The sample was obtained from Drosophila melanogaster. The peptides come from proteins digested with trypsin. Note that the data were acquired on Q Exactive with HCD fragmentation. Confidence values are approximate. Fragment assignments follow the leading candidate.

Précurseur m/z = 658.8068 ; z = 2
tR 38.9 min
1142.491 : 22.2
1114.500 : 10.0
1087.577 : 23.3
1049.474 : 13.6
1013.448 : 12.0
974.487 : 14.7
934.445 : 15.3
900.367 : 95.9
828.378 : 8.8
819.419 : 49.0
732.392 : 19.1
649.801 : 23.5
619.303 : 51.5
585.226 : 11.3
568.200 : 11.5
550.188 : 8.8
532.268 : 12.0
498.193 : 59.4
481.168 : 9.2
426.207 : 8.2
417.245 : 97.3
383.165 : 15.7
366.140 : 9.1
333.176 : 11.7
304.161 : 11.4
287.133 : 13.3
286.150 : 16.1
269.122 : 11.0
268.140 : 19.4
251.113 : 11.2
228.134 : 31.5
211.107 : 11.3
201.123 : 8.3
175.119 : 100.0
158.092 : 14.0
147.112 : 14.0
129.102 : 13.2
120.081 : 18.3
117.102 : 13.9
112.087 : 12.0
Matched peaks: 112.087 = R-NH3 immonium, 158.092 = y1-NH3, 175.119 = y1, 201.123 = int(SI), 251.113 = b2-NH3, 268.140 = b2, 286.150 = y2-H2O, 287.133 = y2-NH3, 304.161 = y2, 366.140 = b3-NH3, 383.165 = b3, 417.245 = y3, 481.168 = b4-NH3, 498.193 = b4, 532.268 = y4, 568.200 = b5-NH3, 585.226 = b5, 619.303 = y5, 649.801 = prec-H2O++, 732.392 = y6, 819.419 = y7, 900.367 = b8, 934.445 = y8, 1013.448 = b9, 1049.474 = y9, 1114.500 = a10, 1142.491 = b10
Possible identities:
  (pyro)-QRDDSISDIER | 99%
PTMs: cyclisation to pyroglutamate on the N-terminus
Precursor error: -1.0 ppm
Bonds covered: 9 of 10
Observed mass: 1315.599 Da
Order taken from the database: Q1-R2